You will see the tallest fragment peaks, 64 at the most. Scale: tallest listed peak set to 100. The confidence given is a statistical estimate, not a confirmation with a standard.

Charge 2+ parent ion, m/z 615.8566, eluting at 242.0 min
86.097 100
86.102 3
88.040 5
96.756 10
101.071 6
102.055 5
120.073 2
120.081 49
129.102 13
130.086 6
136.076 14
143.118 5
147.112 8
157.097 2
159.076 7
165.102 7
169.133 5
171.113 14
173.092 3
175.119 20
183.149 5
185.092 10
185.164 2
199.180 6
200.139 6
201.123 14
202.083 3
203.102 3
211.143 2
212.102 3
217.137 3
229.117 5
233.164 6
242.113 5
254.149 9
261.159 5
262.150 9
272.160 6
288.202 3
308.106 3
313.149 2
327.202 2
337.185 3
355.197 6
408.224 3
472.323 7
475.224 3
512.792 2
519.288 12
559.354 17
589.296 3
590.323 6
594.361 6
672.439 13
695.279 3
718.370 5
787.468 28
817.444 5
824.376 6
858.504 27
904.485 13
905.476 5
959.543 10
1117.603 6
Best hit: LGTTADLSALIR [99%]
Chemical formula: C53H95N15O18 | Precursor error: +0.6 ppm | Matched intensity: 53% | Cleavages seen: 9 of 11 | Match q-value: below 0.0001 | Measured neutral mass: 1229.699 Da | Order taken from the database: L1-G2, A9-L10
What each peak is:
  86.097 immonium L/I
  88.040 immonium D
  143.118 a2
  159.076 int(GT)
  171.113 b2
  173.092 int(TA)
  175.119 y1
  185.092 int(TT-H2O)
  201.123 int(LS)
  203.102 int(TT)
  229.117 int(DL)
  254.149 b3-H2O
  272.160 b3
  288.202 y2
  355.197 b4-H2O
  472.323 y4
  559.354 y5
  672.439 y6
  787.468 y7
  858.504 y8
  959.543 y9

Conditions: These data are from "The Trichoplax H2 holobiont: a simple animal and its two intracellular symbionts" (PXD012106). The sample comes from Trichoplax sp. H2. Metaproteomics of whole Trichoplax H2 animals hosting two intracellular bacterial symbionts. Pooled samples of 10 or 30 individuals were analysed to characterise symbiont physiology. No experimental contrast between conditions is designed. Sample details: material: whole animals. Proteins were proteolysed with trypsin. Instrument = Q Exactive; fragmentation = HCD.